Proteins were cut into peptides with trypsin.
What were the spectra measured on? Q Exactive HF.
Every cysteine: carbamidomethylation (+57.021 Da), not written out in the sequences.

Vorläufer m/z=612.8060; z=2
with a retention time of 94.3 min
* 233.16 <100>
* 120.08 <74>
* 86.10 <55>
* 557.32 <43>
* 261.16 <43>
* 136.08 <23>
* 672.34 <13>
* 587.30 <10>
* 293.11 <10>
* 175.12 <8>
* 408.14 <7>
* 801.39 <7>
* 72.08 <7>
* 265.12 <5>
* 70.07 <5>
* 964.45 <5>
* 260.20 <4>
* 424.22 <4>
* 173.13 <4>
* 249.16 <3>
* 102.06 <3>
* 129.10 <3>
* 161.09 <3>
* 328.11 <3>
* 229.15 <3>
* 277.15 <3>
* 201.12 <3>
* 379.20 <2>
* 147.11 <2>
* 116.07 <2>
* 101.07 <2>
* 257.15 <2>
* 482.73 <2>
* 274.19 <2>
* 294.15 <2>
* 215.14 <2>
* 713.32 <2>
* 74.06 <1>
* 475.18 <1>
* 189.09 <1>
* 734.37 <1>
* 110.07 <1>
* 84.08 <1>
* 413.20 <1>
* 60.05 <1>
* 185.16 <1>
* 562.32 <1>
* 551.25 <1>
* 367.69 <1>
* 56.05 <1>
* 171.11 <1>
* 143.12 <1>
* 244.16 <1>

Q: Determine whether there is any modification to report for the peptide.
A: No, none.

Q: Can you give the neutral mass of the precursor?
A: 1223.597 Da, obtained as 2 × (m/z − 1.00728).

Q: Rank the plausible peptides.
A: FLYEDPWVR [99%]

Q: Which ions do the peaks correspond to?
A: P immonium 70.07; V immonium 72.08; L/I immonium 86.10; E immonium 102.06; F immonium 120.08; Y immonium 136.08; y1 175.12; a2 233.16; int. LY-CO 249.16; b2 261.16; int. YE-CO 265.12; y2 274.19; int. LY 277.15; int. YE 293.11; int. YED 408.14; b3 424.22; y7++ 482.73; y4 557.32; y5 672.34; y6 801.39; y7 964.45

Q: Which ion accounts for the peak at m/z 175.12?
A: m/z 175.12 is due to y1, that is, the last residue (R), charge 1+.

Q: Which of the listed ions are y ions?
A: y1, y2, y4, y5, y6 and y7.

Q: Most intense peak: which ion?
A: Ion: a2. m/z: 233.16. Corresponds to the first 2 residues (FL), charge 1+, minus CO.

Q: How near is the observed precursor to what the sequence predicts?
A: Error -0.1 ppm vs. calculated m/z 612.8060.